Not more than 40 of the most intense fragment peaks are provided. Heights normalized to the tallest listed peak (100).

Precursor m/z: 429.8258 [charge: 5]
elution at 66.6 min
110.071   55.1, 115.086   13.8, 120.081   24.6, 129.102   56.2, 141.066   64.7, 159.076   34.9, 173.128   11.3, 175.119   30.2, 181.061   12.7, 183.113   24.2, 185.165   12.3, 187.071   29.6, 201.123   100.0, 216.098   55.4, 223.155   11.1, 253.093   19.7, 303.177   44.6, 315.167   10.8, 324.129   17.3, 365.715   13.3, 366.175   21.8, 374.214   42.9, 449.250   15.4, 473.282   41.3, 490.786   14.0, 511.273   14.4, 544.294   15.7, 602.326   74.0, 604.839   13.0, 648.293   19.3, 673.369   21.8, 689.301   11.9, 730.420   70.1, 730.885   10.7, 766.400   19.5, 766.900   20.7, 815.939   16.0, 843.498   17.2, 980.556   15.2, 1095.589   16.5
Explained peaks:
175.119: y1
303.177: y3
374.214: y4
473.282: y5
602.326: y6
730.420: y7
365.715: y7²⁺
843.498: y8
980.556: y9
490.786: y9²⁺
1095.589: y10
604.839: y11²⁺
673.369: y12²⁺
449.250: y12³⁺
730.885: y13²⁺
766.400: y14²⁺
511.273: y14³⁺
815.939: y15²⁺
544.294: y15³⁺
187.071: b2
159.076: a2
173.128: int(LS-CO)
183.113: int(LS-H2O)
201.123: int(LS)
216.098: int(SQ)
253.093: int(DH)
315.167: int(SQV)
324.129: int(ADH)
366.175: int(DHL)
110.071: Imm-H
766.900: y14²⁺ 13C
Peptide call: AN[Deamidated]LSQVADHLDHIKEVAGAR, secure, 98%
Elemental formula: C91H149N29O31; Monoisotopic mass: 2144.0974 Da; Precursor mass error: -2.2 ppm; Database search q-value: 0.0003; Source protein: Dipeptidase 1 (DPEP1, P16444); Residues: 278-297; Taxon: Homo sapiens; Neutral mass: 2144.093 Da

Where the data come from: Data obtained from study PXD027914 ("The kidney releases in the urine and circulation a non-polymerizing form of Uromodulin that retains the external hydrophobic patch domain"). The material is from Homo sapiens. Conditions of this sample: material: urine; method: Orbitrap Exploris 480, FAIMS 3 compensation voltages, 180 min gradient. Protease: trypsin. The data were collected using HCD fragmentation.